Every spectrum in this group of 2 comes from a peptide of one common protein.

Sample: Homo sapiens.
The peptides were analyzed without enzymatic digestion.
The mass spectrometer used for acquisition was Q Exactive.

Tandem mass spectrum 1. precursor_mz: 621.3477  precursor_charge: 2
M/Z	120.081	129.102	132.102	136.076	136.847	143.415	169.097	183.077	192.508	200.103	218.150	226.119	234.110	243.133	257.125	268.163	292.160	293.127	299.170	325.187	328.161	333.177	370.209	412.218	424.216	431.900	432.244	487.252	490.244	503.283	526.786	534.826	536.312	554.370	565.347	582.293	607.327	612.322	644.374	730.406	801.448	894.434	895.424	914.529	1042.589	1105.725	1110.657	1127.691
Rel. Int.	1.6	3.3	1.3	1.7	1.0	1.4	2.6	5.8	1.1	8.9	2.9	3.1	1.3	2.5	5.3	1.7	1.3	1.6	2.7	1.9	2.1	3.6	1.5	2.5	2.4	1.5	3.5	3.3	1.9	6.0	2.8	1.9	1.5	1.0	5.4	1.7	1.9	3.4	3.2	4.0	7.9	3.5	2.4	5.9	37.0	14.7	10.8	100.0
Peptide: AQGALANIAVDKA [very strong]
Ion assignments: b(2)-NH3 183.077 | b(2) 200.103 | y(2) 218.150 | b(3) 257.125 | int(LAN) 299.170 | b(4) 328.161 | y(3) 333.177 | int(QGAL) 370.209 | b(5)-NH3 424.216 | y(4) 432.244 | y(5) 503.283 | y(7) 730.406 | y(8) 801.448 | y(9) 914.529 | y(11) 1042.589

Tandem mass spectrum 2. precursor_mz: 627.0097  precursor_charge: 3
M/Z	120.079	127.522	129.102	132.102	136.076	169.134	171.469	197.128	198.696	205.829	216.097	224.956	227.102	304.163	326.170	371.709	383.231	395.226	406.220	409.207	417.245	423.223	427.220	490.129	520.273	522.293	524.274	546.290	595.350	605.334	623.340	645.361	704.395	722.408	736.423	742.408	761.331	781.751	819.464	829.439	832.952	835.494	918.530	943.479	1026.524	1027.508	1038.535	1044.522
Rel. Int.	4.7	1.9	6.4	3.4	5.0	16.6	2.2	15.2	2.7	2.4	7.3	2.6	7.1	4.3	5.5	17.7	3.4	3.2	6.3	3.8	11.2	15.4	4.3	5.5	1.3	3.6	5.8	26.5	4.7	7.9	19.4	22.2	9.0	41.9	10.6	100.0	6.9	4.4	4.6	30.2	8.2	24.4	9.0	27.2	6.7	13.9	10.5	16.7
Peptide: VPPEVTVLTNSPVELRE [very strong]
Ion assignments: a(2) 169.134 | b(2) 197.128 | int(TN) 216.097 | int(PE) 227.102 | y(2) 304.163 | int(PEV) 326.170 | y(6) 2+ 371.709 | a(4) 395.226 | y(7)-H2O 2+ 406.220 | y(3) 417.245 | b(4) 423.223 | int(PEVT) 427.220 | b(5) 522.293 | int(PPEVT) 524.274 | y(4) 546.290 | b(6)-H2O 605.334 | b(6) 623.340 | y(5) 645.361 | b(7)-H2O 704.395 | b(7) 722.408 | y(6) 742.408 | y(7) 829.439 | y(15)-H2O 2+ 832.952 | b(8) 835.494 | b(9)-H2O 918.530 | y(8) 943.479 | y(9)-H2O 1026.524 | y(9)-NH3 1027.508 | y(9) 1044.522

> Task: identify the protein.
HLA class II histocompatibility antigen, DR alpha chain (HLA-DRA, P01903).

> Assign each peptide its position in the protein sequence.
AQGALANIAVDKA (81-93), VPPEVTVLTNSPVELRE (110-126).

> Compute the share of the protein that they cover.
In residues: 30 of 254, or 12%.